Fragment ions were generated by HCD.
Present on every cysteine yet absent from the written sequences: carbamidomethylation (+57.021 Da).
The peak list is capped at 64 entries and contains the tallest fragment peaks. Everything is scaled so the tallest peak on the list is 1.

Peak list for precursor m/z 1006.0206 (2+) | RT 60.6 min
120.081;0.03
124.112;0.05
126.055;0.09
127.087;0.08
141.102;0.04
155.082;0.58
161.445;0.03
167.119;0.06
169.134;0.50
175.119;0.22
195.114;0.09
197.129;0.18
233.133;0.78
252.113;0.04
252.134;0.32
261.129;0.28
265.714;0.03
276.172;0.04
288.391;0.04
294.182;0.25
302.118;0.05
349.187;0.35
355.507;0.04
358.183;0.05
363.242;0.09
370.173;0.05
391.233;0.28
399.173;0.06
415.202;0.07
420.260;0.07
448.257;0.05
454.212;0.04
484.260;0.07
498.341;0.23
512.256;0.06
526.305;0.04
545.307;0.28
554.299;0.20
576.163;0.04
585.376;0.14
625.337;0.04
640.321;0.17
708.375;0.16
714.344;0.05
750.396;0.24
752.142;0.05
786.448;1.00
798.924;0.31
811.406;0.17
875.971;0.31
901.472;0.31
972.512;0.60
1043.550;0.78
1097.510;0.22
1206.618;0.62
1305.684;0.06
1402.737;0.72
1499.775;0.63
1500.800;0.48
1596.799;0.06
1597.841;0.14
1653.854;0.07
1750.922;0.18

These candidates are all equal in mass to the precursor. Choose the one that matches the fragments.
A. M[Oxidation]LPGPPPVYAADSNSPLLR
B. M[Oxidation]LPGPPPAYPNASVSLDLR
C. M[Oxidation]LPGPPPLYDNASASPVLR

Option A. Series b and y, matched ions: 20 for A, 13 for B and 13 for C.

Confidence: 0.99
Peak annotations: 175.12 [y1], 498.34 [y4], 585.38 [y5], 786.45 [y7], 901.47 [y8], 972.51 [y9], 1043.55 [y10], 1206.62 [y11], 1305.68 [y12], 1402.74 [y13], 1499.78 [y14], 750.40 [y14 2+], 798.92 [y15 2+], 1653.85 [y16], 1750.92 [y17], 875.97 [y17 2+], 261.13 [b2], 358.18 [b3], 415.20 [b4], 512.26 [b5], 197.13 [b2-CH4SO], 294.18 [b3-CH4SO], 448.26 [b5-CH4SO], 545.31 [b6-CH4SO], 233.13 [a2], 484.26 [a5], 127.09 [PG-CO internal], 155.08 [PG internal], 167.12 [PP-CO internal], 195.11 [PP internal], 252.13 [PGP internal], 349.19 [PGPP internal], 391.23 [PPPV internal], 554.30 [PPPVY internal], 625.34 [PPPVYA internal]